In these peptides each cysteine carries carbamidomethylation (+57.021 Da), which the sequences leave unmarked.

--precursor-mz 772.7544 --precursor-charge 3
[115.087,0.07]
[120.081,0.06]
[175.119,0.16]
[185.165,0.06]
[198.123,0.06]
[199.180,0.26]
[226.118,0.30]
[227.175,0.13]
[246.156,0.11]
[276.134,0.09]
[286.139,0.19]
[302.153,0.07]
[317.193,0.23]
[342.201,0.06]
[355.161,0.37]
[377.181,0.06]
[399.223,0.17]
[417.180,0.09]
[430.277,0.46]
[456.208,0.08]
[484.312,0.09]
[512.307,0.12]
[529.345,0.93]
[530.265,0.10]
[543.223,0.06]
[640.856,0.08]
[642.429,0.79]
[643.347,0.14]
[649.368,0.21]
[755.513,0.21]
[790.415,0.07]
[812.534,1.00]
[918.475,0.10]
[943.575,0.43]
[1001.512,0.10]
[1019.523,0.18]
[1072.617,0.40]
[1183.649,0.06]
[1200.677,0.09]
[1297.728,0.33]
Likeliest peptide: LLDGLMFQTPQEMGLIVIAAR
Probability correct: 99%
Modifications: none
Share of listed intensity explained: 97%
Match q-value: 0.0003
From protein: Biotin--protein ligase (HLCS, P50747)
Location: 481-501
Taxon: Homo sapiens
Neutral mass: 2315.241 Da
Order not fixed by the main ion series: none
Peak labels: 120.081 = imm. F; 175.119 = y1; 198.123 = internal PQ-CO; 199.180 = a2; 226.118 = internal PQ; 227.175 = b2; 246.156 = y2; 276.134 = internal FQ; 286.139 = internal LDG; 302.153 = internal GLM; 317.193 = y3; 342.201 = b3; 355.161 = internal PQE; 377.181 = internal FQT; 399.223 = b4; 417.180 = internal DGLM; 430.277 = y4; 456.208 = internal TPQE; 484.312 = a5; 512.307 = b5; 529.345 = y5; 543.223 = internal PQEMG; 640.856 = y12-NH3²⁺; 642.429 = y6; 643.347 = b6; 649.368 = y12²⁺; 755.513 = y7; 790.415 = b7; 812.534 = y8; 918.475 = b8; 943.575 = y9; 1001.512 = b9-H2O; 1019.523 = b9; 1072.617 = y10; 1183.649 = y11-NH3; 1200.677 = y11; 1297.728 = y12

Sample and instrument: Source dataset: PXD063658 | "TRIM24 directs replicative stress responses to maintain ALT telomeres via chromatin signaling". This sample is of Homo sapiens origin. The sample: material: cells; extract: streptavidin pull-down of biotinylated proteins. The digestion used trypsin. Acquisition details: instrument Orbitrap Fusion Lumos, fragmentation HCD.